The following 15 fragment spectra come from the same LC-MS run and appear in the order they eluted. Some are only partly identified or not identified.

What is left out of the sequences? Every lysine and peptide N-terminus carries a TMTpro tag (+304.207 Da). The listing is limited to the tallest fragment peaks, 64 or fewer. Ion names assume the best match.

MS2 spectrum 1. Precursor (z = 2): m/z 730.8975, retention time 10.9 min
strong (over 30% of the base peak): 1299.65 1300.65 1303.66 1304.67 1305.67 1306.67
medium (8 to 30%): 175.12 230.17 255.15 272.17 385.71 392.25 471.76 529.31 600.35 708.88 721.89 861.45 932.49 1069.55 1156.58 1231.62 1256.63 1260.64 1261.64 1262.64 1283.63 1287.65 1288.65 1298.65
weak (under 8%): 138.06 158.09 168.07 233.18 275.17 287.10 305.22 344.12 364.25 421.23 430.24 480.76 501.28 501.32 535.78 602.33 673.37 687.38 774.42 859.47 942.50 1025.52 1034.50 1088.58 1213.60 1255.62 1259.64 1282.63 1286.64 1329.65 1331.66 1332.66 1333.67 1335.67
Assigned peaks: y1-NH3 158.09, y1 175.12, y2-NH3 255.15, y2 272.17, intact tag 305.22, a1 364.25, b5-H2O^2 385.71, b1 392.25, b6-H2O^2 421.23, b6^2 430.24, b7-H2O^2 471.76, b7^2 480.76, y4 501.28, a2 501.32, b2 529.31, b8-H2O^2 535.78, b3 600.35, y5 602.33, y6 673.37, b4 687.38, parent-H2O^2 721.89, y7 774.42, b6 859.47, y8 861.45, y9 932.49, b7-H2O 942.50, y10 1069.55, b8 1088.58
First choice: SHASTATQTPR
Match confidence: confident, 99%
Runners-up: none in contention
Mods: only the fixed ones; Theoretical neutral mass: 1459.7704 Da; Source protein: Centrosomal protein of 170 kDa protein B (Cep170b, Q80U49)

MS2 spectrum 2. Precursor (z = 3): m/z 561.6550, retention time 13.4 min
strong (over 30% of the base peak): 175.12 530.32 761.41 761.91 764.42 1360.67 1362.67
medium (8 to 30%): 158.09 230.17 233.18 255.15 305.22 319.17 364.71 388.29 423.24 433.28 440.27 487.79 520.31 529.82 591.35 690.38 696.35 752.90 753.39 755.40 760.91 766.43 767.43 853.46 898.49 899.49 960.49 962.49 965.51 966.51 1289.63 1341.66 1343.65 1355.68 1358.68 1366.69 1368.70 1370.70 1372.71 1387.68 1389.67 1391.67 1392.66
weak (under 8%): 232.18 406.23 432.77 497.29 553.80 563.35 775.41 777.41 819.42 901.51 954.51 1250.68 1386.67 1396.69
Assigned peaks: y1-NH3 158.09, y1 175.12, intact tag 305.22, y4^2 432.77, b1 433.28, y5^2 497.29, b3 690.38, b4 819.42, y7 1250.68
First choice: QQEEEKQR
Match confidence: probable, 90%
Runners-up: none in contention
Mods: only the fixed ones; Theoretical neutral mass: 1681.9244 Da
Likely interfering peptide: GASAHTSPQTPPAR [z=3] - y4 440.27, b3 520.31, b4 591.35, y7 766.43, y8 853.46, y9 954.51

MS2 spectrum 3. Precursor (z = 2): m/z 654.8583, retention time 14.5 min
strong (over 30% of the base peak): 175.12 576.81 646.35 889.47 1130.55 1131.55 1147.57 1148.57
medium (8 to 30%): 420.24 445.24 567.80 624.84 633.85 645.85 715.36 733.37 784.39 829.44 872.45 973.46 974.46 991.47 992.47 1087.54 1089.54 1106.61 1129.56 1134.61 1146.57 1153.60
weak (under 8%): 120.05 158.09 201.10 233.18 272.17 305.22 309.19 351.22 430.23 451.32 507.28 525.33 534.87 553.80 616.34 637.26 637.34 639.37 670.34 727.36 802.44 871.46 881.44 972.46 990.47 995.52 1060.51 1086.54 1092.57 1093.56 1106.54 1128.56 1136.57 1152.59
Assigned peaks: y1-NH3 158.09, y1 175.12, intact tag 305.22, internal PPR 351.22, b1 420.24, y8^2 445.24, b2 507.28, y4 525.33, b8^2 567.80, y6 639.37, parent-H2O^2 645.85, parent-NH3^2 646.35, b3 670.34, b4 727.36, b5 784.39, y7 802.44, y8-H2O 871.46, y8-NH3 872.45, b6 881.44, y8 889.47, b8 1134.61
First choice: DSYGGPPRR
Match confidence: confident, 99%
Runners-up: none in contention
Mods: only the fixed ones; Theoretical neutral mass: 1307.6907 Da

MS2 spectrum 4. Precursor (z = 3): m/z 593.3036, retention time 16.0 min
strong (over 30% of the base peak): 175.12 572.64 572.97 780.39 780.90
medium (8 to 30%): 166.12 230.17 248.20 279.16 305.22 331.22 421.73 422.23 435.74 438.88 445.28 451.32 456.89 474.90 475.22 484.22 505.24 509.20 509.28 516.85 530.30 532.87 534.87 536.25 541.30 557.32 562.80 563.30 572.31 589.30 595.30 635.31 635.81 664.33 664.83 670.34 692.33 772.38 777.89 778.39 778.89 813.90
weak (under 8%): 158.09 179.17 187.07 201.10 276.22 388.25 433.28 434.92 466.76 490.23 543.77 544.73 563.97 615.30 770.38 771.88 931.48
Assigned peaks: y1-NH3 158.09, y2^2 166.12, y1 175.12, y4^2 279.16, intact tag 305.22, y2 331.22, y7^2 421.73, b2-CH4SO 445.28, b2 509.28, y4 557.32
First choice: M(+15.99)GPSGGEGVEPERR
Match confidence: probable, 90%
Runners-up: none in contention
Mods: oxidation on M1; Theoretical neutral mass: 1776.8749 Da; Source protein: LIM and SH3 domain protein 1 (Lasp1, Q61792)

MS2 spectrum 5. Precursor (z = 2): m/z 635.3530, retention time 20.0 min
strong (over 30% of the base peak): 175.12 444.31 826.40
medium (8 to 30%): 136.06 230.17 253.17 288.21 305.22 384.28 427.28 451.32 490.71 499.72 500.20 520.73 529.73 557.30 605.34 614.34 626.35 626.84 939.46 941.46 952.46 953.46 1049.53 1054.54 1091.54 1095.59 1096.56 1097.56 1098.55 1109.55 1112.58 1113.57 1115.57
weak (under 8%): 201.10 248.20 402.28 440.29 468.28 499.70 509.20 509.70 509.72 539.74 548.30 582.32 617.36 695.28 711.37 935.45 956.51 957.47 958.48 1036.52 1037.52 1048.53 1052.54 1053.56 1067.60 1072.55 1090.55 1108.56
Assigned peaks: y1 175.12, intact tag 305.22, y3-NH3 427.28, a1 440.29, y3 444.31, b1 468.28, b6^2 548.30, b2 582.32, parent-H2O^2 626.35, parent-NH3^2 626.84, b3 711.37, b4 826.40, b6 1095.59
First choice: YNEDIRR
Match confidence: probable, 90%
Runners-up: none in contention
Mods: only the fixed ones; Theoretical neutral mass: 1268.6798 Da; Source protein: Mitochondrial fission 1 protein (Fis1, Q9CQ92)

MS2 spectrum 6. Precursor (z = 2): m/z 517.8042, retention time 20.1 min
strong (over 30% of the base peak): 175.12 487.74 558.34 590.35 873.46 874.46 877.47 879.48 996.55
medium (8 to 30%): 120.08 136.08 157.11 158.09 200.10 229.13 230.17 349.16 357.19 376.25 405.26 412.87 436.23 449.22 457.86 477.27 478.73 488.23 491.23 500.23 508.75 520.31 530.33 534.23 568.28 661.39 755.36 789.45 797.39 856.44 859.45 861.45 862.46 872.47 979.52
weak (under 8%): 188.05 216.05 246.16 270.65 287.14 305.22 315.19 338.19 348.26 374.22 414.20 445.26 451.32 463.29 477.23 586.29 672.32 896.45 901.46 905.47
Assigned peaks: y1-H2O 157.11, y1-NH3 158.09, y1 175.12, y2-NH3 229.13, y2 246.16, intact tag 305.22, y3-NH3 357.19, y3 374.22, y4 445.26, b2 477.27, y5 558.34, b3 590.35, b4 661.39, b5 789.45
First choice: GDIAQAR
Match confidence: confident, 99%
Runners-up: none in contention
Mods: only the fixed ones; Theoretical neutral mass: 1033.5841 Da

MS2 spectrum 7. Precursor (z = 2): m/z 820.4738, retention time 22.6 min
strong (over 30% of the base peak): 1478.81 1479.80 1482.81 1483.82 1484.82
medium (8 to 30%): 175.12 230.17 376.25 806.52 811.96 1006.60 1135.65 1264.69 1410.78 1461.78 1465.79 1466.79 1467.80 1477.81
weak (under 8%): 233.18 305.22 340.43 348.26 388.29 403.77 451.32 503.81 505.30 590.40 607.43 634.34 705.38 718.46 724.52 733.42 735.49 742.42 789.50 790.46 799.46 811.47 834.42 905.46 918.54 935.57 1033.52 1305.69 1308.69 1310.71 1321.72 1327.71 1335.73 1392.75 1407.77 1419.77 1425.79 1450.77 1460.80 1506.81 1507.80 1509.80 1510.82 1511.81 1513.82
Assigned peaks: y1 175.12, intact tag 305.22, a1 348.26, b1 376.25, y4^2 403.77, y6^2 503.81, b2 505.30, y2-NH3 590.40, y2 607.43, b3 634.34, b4 705.38, y3-NH3 718.46, b8^2 733.42, y3 735.49, y4-NH3 789.50, y4 806.52, parent-H2O^2 811.47, parent-NH3^2 811.96, b5 834.42, b6 905.46, y5-NH3 918.54, y5 935.57, y6 1006.60, b7 1033.52, y7 1135.65, y8 1264.69
First choice: AEEAEAQKR
Match confidence: confident, 99%
Runners-up: none in contention
Mods: only the fixed ones; Theoretical neutral mass: 1638.9186 Da; Source protein: Plectin (Plec, Q9QXS1)

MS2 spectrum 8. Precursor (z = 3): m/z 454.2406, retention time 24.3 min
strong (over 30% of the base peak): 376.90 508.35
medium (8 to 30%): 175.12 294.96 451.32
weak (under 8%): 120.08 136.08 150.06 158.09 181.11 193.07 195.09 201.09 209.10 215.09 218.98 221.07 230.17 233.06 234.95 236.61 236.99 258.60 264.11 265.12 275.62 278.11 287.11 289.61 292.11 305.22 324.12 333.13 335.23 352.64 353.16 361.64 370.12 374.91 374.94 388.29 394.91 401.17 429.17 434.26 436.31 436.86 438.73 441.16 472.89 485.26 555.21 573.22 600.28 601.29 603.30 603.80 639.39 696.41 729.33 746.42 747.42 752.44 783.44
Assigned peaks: immonium F 120.08, immonium Y 136.08, y1-NH3 158.09, y1 175.12, intact tag 305.22, b5^2 438.73, y3 485.26, y4 600.28, y5 729.33
First choice: NGREDFYR
Match confidence: probable, 90%
Runners-up: none in contention
Mods: only the fixed ones; Theoretical neutral mass: 1359.6856 Da; Source protein: Tenascin (Tnc, Q80YX1)

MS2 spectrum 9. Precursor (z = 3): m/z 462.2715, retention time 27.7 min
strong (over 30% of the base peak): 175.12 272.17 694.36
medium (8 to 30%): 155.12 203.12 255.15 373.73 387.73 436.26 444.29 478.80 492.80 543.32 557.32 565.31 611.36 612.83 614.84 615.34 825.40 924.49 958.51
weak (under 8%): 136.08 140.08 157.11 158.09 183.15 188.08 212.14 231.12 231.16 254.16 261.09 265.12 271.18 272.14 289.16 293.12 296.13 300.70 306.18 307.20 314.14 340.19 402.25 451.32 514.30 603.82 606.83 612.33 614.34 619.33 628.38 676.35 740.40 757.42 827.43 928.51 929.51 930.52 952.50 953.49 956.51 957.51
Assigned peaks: y1-H2O 157.11, y1-NH3 158.09, y1 175.12, b1^2 231.16, y2-H2O 254.16, y2-NH3 255.15, b2-NH3^2 271.18, y2 272.17, internal PSE-H2O 296.13, y5^2 306.18, internal PSE 314.14, internal EPL 340.19, b4^2 387.73, b5^2 436.26, b6^2 492.80, y4 514.30, b7^2 557.32, y5 611.36, b3-NH3 628.38, y6 740.40, b4-NH3 757.42, y7 827.43, y8 924.49
First choice: RPSEPLEPR
Match confidence: confident, 99%
Runners-up: none in contention
Mods: only the fixed ones; Theoretical neutral mass: 1383.7795 Da

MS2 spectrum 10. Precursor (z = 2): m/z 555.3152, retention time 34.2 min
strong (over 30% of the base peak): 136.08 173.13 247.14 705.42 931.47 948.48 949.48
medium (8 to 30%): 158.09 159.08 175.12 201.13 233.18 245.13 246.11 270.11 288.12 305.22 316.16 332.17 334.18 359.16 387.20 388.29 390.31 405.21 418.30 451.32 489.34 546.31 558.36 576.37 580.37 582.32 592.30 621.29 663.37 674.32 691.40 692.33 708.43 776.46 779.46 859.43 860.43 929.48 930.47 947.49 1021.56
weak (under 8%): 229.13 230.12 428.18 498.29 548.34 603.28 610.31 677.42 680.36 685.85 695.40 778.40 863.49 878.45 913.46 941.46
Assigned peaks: y1-NH3 158.09, y1 175.12, intact tag 305.22, y3-H2O 387.20, a1 390.31, y3 405.21, b1 418.30, b2 489.34, parent-H2O^2 546.31, y5-H2O 603.28, y5 621.29, y6-H2O 674.32, a4 677.42, y6 692.33, b4 705.42
First choice: IATDETR
Match confidence: likely, 70%
Runners-up: none of these (unlikely, 30%)

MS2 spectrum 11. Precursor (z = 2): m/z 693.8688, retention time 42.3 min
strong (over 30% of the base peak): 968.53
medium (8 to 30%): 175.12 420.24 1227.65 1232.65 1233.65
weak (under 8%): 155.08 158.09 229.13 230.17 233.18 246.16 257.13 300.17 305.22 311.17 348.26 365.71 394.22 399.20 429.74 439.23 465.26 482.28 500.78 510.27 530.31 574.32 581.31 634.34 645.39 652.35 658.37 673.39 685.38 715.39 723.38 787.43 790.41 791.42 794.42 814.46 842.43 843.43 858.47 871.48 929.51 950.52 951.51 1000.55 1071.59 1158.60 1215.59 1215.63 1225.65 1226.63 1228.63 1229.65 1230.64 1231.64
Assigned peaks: y1-NH3 158.09, y1 175.12, y2-NH3 229.13, y2 246.16, intact tag 305.22, y8 790.41, b5 842.43
First choice: YETSGIGEAR
Match confidence: probable, 90%
Runners-up: none in contention
Mods: only the fixed ones; Theoretical neutral mass: 1385.7111 Da; Source protein: Syntaxin-binding protein 1 (Stxbp1, O08599)

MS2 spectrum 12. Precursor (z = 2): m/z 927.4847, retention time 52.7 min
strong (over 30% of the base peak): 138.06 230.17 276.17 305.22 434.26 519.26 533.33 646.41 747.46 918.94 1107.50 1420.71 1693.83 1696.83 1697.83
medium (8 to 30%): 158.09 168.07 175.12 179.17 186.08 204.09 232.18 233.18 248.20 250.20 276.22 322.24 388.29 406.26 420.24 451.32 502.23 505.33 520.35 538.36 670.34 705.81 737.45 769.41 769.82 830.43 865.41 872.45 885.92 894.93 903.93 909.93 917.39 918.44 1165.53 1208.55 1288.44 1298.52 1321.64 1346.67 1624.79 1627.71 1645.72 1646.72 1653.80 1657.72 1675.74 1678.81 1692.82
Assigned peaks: y1-NH3 158.09, y1 175.12, y2 276.17, intact tag 305.22, a1 406.26, b1 434.26, y4-NH3 502.23, a2 505.33, y4 519.26, b2 533.33, b3 646.41, b4 747.46, y10 1107.50, y11 1208.55, y12 1321.64, y13 1420.71
First choice: EVLTPTSTSDNETR
Match confidence: confident, 99%
Runners-up: none in contention
Mods: only the fixed ones; Theoretical neutral mass: 1852.9339 Da; Source protein: Ubiquitin carboxyl-terminal hydrolase 34 (Usp34, Q6ZQ93)

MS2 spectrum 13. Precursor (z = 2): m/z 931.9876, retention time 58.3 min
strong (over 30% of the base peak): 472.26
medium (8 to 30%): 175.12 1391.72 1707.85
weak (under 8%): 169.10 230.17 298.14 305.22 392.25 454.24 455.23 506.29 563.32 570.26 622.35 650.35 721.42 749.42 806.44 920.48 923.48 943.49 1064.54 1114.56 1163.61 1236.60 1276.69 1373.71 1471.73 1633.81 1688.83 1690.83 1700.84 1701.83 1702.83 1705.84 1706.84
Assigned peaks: internal PA 169.10, y1 175.12, internal PAE 298.14, intact tag 305.22, b1 392.25, y4-H2O 454.24, y4-NH3 455.23, y4 472.26, b3 506.29, b4 563.32, y5-NH3 570.26, a5 622.35, b5 650.35, a6 721.42, b6 749.42, b7 806.44, b8 920.48, parent-NH3^2 923.48, y9 943.49, b10 1064.54, y11 1114.56, b11 1163.61, b12 1276.69, b13-H2O 1373.71, b13 1391.72, y16 1471.73
First choice: SGGGSVGNGSVLDPAER
Match confidence: confident, 99%
Runners-up: none in contention
Mods: only the fixed ones; Theoretical neutral mass: 1861.9455 Da; Source protein: Isoform PLEC-0,1C of Plectin (Plec, Q9QXS1-6)

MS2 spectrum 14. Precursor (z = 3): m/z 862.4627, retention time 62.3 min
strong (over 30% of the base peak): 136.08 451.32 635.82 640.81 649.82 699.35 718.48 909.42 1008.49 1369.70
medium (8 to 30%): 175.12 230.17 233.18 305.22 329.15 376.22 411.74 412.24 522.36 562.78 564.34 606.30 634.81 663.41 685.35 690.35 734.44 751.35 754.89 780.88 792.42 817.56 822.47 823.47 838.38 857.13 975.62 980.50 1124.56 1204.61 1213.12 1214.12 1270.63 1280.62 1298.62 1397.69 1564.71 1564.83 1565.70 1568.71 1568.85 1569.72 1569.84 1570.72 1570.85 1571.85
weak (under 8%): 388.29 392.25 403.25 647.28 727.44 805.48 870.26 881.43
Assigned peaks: y1 175.12, intact tag 305.22, y6^2 376.22, b1 392.25, y7^2 411.74, b3 564.34, b4 663.41, b5 734.44, b6 805.48, y7 822.47, y7 isotope 823.47, y11-H2O 1204.61
First choice: STAVAATTAPTSVADDAPPPERR
Match confidence: probable, 90%
Runners-up: none in contention
Mods: only the fixed ones; Theoretical neutral mass: 2584.3417 Da; Source protein: CXXC-type zinc finger protein 5 (Cxxc5, Q91WA4)

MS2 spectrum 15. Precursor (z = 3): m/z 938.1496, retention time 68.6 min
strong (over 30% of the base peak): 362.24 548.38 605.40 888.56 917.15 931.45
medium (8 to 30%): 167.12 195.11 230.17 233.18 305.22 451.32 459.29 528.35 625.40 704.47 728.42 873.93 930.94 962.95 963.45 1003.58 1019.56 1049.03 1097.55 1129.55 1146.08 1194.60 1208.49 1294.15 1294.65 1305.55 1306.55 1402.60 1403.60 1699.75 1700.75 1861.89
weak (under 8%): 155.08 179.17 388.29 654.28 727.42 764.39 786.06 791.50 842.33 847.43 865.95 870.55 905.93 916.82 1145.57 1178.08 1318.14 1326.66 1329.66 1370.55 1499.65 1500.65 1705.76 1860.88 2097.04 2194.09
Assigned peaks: intact tag 305.22, b1 362.24, y1 451.32, b2 459.29, a3 528.35, y2 548.38, y3 605.40, y4 704.47, y5 791.50, y6-H2O 870.55, y6 888.56, parent-CH4SO^3 916.82, b15^2 962.95, y7 1003.58, b8 1019.56, b15-CH4SO 1860.88
First choice: GPPPPPGDENREM(+15.99)DDPSVGPK
Match confidence: confident, 99%
Runners-up: none in contention
Mods: oxidation on M13; Theoretical neutral mass: 2811.3995 Da; Source protein: Splicing factor 3B subunit 2 (Sf3b2, Q3UJB0)

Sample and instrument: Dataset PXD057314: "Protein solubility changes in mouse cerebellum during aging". This sample is of Mus musculus origin. Conditions of this sample: run type: fraction series; material: cerebellum; fraction: 42. For digestion, trypsin was used. The mass spectrometer used was Orbitrap Exploris 480, with HCD as the fragmentation method.